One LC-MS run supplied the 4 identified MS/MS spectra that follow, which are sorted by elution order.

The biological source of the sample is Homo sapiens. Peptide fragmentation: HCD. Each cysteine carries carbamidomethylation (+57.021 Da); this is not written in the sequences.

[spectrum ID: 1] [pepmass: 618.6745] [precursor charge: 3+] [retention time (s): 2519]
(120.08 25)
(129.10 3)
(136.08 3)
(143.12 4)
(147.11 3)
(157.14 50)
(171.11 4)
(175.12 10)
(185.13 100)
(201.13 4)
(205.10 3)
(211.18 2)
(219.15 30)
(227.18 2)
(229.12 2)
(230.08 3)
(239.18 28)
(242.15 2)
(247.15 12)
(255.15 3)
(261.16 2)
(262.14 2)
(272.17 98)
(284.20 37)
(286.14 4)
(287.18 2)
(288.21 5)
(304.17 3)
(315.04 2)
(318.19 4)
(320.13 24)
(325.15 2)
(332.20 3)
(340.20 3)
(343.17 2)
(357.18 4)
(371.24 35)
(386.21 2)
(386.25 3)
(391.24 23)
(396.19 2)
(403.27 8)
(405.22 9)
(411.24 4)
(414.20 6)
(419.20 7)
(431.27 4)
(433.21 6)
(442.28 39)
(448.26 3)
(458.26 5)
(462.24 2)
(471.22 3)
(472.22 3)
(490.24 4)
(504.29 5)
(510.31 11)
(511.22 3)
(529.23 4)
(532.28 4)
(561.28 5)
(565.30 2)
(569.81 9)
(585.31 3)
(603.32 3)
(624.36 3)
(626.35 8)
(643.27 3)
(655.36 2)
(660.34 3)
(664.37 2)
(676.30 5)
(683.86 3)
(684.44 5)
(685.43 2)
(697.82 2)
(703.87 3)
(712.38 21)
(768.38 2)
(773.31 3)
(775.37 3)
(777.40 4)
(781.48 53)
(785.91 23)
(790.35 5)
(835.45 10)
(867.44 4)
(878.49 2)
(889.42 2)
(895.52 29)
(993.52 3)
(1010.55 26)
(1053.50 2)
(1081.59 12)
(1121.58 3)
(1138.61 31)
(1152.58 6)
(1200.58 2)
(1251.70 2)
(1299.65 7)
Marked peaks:
288.21  y2 +RL
895.52  y8
448.26  y8++
1010.55  y9 +D
1081.59  y10 +A
1138.61  y11 +G
569.81  y11++
1251.70  y12 +L
626.35  y12++
683.86  y13++ +D
712.38  y14++ +G
785.91  y15++ +F
835.45  y16++ +V
185.13  b2 +LA
284.20  b3 +V
431.27  b4 +F
603.32  b6 +GD
1299.65  b13
878.49  y8-NH3
993.52  y9-NH3
1121.58  y11-NH3
703.87  y14-NH3++
777.40  y15-NH3++
585.31  b6-H2O
157.14  a2
120.08  immonium F
ID: LAVFGDLGADN[Deamidated]PKAVPRL
Conf.: 90%
Lower-ranked matches: none close
Monoisotopic mass: 1853.0047 Da; Share of listed intensity explained: 42%; Bond coverage: 11 of 17; Neutral mass: 1853.002 Da

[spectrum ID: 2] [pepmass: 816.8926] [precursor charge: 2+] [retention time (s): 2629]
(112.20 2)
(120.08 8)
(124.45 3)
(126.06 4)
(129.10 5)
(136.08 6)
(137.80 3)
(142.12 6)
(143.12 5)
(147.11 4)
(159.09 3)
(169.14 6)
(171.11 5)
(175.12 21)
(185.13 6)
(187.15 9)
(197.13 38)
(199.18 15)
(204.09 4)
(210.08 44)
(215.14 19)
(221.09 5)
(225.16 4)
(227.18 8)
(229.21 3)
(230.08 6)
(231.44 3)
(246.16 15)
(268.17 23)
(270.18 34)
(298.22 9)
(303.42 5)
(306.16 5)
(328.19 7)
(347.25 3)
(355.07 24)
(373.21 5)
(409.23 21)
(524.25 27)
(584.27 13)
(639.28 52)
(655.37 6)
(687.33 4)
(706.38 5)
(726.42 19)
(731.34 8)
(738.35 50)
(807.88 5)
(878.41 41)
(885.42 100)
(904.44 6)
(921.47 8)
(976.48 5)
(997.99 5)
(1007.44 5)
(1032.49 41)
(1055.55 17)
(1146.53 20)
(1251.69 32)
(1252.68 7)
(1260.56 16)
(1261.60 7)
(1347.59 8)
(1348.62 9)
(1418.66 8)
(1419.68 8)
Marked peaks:
175.12  y1 +R
246.16  y2 +A
409.23  y3 +Y
524.25  y4 +D
639.28  y5 +D
738.35  y6 +V
885.42  y7 +F
1032.49  y8 +F
1146.53  y9 +N
1418.66  y12 +ASN
215.14  b2 +LT
373.21  b4 +AS
197.13  b2-H2O
268.17  b3-H2O
584.27  b6-NH3
731.34  b7-NH3
878.41  b8-NH3
187.15  a2
807.88  precursor-H2O++
120.08  immonium F
136.08  immonium Y
ID: LTASNNFFVDDYAR
Conf.: 99%
Lower-ranked matches: none close
Monoisotopic mass: 1631.7580 Da; Share of listed intensity explained: 57%; Bond coverage: 11 of 13; Neutral mass: 1631.771 Da

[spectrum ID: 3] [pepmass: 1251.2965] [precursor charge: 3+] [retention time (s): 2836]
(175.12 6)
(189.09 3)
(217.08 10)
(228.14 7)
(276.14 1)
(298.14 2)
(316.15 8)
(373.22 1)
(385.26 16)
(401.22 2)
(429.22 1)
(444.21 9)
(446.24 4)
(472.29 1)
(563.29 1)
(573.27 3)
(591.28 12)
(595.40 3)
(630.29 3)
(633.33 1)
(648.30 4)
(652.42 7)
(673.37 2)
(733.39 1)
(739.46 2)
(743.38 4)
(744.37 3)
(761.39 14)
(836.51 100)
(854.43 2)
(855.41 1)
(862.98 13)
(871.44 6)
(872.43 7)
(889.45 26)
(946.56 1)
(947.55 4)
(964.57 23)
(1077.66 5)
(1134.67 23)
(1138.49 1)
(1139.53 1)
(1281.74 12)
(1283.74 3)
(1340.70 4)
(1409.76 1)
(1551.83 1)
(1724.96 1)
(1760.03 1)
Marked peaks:
175.12  y1 +R
385.26  y3 +PL
595.40  y5 +PL
652.42  y6 +G
739.46  y7 +S
836.51  y8 +P
964.57  y9 +Q
1077.66  y10 +L
1134.67  y11 +G
1281.74  y12 +F
1724.96  y16
862.98  y16++
946.56  y9-H2O
947.55  y9-NH3
189.09  int. SE-CO
217.08  int. SE
228.14  int. VQ
276.14  int. QF
298.14  int. SEV-H2O
316.15  int. SEV
444.21  int. SEVQ
446.24  int. QFGL
573.27  int. PGSMTV
ID: [Carbamyl]-PGEPGSMTVTWTTWVPTRSEVQFGLQPSGPLPLR
Conf.: 90%
Lower-ranked matches: none close
Monoisotopic mass: 3750.8828 Da; Share of listed intensity explained: 71%; Bond coverage: 11 of 33; Neutral mass: 3750.868 Da

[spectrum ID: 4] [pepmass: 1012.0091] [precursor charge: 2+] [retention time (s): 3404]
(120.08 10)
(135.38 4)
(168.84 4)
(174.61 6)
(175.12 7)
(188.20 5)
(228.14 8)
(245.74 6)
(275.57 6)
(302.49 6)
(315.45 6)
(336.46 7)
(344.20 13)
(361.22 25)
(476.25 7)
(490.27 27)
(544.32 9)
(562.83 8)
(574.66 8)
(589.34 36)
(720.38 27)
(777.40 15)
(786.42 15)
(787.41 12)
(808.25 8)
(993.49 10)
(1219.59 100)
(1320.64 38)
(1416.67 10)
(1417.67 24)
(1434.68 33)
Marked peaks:
175.12  y1 +R
361.22  y3 +SV
490.27  y4 +E
720.38  y6 +MV
993.49  y8 +SW
1219.59  y10 +PE
1320.64  y11 +T
476.25  b4
589.34  b5 +L
1434.68  b12
344.20  b3-H2O
786.42  b7-H2O
787.41  b7-NH3
1416.67  b12-H2O
1417.67  b12-NH3
228.14  int. LN
120.08  immonium F
ID: FTLNLNTPESWMVESVR
Conf.: 99%
Lower-ranked matches: none close
Monoisotopic mass: 2021.9881 Da; Share of listed intensity explained: 80%; Bond coverage: 10 of 16; Neutral mass: 2022.004 Da